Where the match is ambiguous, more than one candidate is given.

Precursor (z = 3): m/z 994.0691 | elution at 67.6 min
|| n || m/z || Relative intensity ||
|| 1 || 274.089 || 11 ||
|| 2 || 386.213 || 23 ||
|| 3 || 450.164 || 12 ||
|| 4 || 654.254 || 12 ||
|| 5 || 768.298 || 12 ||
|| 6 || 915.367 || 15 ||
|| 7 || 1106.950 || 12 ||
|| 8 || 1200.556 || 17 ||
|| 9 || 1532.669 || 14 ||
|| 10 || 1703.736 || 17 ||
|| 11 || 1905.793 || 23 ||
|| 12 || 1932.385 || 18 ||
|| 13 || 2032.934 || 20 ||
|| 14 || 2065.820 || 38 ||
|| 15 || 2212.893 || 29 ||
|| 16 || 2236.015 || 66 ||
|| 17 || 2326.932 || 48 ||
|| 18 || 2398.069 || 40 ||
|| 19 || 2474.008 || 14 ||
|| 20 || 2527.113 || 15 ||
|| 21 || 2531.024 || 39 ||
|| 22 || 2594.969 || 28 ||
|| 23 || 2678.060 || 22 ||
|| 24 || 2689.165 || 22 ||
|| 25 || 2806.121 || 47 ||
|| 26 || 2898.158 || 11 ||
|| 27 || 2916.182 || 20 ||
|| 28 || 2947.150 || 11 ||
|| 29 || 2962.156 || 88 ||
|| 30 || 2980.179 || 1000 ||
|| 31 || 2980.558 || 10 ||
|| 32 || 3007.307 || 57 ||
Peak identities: 386.213 y4, 1532.669 y14, 1703.736 y16 +GN, 1905.793 y18 +SD, 2065.820 y19 +C(+57.02), 2212.893 y20 +F, 1106.950 y20++, 2326.932 y21 +N, 2474.008 y22 +F, 2531.024 y23 +G, 2678.060 y24 +M(+15.99), 450.164 b4, 654.254 b6 +GF, 768.298 b7 +N, 915.367 b8 +F, 2594.969 b23, 2980.179 prec
First choice: SSQM(+15.99)GFNFC(+57.02)SDGNGDC(+57.02)SHFC(+57.02)LAVPGGR
Estimated confidence: probable
Chemical formula: C121H178N38O43S4; Monoisotopic mass: 2979.1793 Da; Precursor error: +2.1 ppm; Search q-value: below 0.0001; Observed mass: 2979.185 Da

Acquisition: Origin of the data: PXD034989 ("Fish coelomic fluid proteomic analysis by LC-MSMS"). Digestion enzyme: trypsin. Which instrument? timsTOF Pro.